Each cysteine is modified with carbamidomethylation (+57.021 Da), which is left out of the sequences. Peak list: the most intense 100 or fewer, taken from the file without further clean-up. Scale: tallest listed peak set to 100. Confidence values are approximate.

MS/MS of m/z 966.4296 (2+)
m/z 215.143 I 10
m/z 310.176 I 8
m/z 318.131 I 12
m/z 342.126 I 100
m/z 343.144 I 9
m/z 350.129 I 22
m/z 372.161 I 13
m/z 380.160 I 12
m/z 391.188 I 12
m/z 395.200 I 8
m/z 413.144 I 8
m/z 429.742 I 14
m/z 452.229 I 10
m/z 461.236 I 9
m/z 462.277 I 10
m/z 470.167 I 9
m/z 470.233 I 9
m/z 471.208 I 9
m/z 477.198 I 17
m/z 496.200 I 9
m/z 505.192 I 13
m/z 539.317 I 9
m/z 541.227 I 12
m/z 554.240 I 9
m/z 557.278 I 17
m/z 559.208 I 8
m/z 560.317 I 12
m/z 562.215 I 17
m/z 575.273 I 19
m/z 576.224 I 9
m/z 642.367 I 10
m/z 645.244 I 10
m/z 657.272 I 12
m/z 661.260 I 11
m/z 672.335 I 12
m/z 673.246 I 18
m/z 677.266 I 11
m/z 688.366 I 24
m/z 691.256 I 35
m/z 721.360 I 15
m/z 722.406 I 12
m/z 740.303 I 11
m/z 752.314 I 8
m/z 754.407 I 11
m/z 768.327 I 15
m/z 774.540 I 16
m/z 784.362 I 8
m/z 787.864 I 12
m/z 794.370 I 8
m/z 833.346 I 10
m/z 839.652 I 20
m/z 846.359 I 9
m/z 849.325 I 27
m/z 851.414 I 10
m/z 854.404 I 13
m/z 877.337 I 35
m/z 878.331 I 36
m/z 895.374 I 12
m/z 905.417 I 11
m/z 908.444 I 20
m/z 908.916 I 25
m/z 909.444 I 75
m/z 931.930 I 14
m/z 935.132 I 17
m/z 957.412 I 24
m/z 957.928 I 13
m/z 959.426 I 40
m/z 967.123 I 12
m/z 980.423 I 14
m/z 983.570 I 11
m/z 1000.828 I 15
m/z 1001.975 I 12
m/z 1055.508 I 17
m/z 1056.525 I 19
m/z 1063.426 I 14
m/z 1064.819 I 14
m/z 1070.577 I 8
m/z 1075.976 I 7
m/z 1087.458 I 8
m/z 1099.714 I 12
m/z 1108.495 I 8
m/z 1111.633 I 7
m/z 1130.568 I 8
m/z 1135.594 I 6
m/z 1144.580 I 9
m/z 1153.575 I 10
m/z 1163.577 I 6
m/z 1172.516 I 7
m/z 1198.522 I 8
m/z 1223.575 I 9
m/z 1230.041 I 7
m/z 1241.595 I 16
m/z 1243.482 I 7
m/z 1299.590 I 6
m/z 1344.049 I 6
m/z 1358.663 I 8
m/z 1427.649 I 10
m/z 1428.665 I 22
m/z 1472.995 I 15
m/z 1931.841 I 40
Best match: DPEYGEWFGYLNQEGK
Probability: 99%
PTMs: none | Calculated monoisotopic mass: 1930.8374 Da | Matched intensity: 35% | Bonds covered: 11 of 15 | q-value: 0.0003 | Source protein: N-acylglucosamine 2-epimerase (Renbp, P82343) | Precursor neutral mass: 1930.845 Da
Fragment annotation:
| m/z | ion |
|---|---|
| 342.13 | b3 |
| 461.24 | y4 |
| 477.20 | a4 |
| 505.19 | b4 |
| 554.24 | internal-WFGY |
| 557.28 | y5-18 |
| 562.22 | b5 |
| 575.27 | y5 |
| 673.25 | b6-18 |
| 688.37 | y6 |
| 691.26 | b6 |
| 851.41 | y7 |
| 877.34 | b7 |
| 908.44 | y8 |
| 908.92 | y15^2 |
| 957.41 | prec-18^2 |
| 957.93 | prec-17^2 |
| 1055.51 | y9 |
| 1063.43 | b9-18 |
| 1223.58 | y10-18 |
| 1241.60 | y10 |
| 1427.65 | y12 |
| 1931.84 | prec |

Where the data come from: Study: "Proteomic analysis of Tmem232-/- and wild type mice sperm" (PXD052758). The sample originates from Mus musculus. Sample conditions: material: sperm from caudal epididymis; time: 8 weeks old; multiplexed genotypes: Tmem232 knockout and wild type. The peptides result from digestion with trypsin. What were the spectra measured on? timsTOF Pro. These are deconvoluted peaks, so an ion of higher charge, the precursor included, can appear at its 1+ m/z.